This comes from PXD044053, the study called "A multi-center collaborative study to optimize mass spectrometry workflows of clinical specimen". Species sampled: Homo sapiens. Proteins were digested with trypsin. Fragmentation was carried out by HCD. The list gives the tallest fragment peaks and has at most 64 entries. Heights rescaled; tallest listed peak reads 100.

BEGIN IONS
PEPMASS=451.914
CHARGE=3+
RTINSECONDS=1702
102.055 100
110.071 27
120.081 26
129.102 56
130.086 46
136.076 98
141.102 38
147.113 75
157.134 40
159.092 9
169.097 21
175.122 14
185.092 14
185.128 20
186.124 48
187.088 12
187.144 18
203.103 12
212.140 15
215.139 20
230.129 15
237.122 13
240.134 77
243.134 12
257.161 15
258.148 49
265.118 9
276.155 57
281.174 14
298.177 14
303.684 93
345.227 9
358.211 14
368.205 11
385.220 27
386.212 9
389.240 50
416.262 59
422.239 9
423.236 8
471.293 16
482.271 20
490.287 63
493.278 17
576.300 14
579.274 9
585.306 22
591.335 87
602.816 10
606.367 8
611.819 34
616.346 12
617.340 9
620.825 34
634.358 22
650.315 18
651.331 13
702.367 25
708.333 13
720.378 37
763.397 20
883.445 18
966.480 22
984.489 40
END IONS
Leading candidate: LAK[Carbamidomethyl]TYETTLEK (90%)
Modifications: carbamidomethylation on K3; Molecular formula: C60H100N14O21; Theoretical neutral mass: 1352.7187 Da; Backbone bonds with an ion: 10 of 10; Protein: Albumin (ALB, P02768); Position in protein: 373-383; Organism: Homo sapiens; Measured neutral mass: 1352.720 Da
Peak identities:
102.06 immonium E
129.10 y1-H2O
130.09 y1-NH3
136.08 immonium Y
147.11 y1
157.13 a2
185.09 int(TT-H2O)
185.13 b2
187.14 int(TL-CO)
203.10 int(TT)
215.14 int(TL)
237.12 int(TY-CO)
243.13 int(LE)
257.16 int(AK[Carbamidomethyl])
258.15 y2-H2O
265.12 int(TY)
276.16 y2
358.21 int(AK[Carbamidomethyl]T)
389.24 y3
471.29 b4
490.29 y4
576.30 y9-H2O++
579.27 int(K[Carbamidomethyl]TYE)
585.31 y9++
591.34 y5
611.82 y10-H2O++
616.35 b5-H2O
620.83 y10++
634.36 b5
702.37 y6-H2O
720.38 y6
763.40 b6
883.45 y7
966.48 y8-H2O
984.49 y8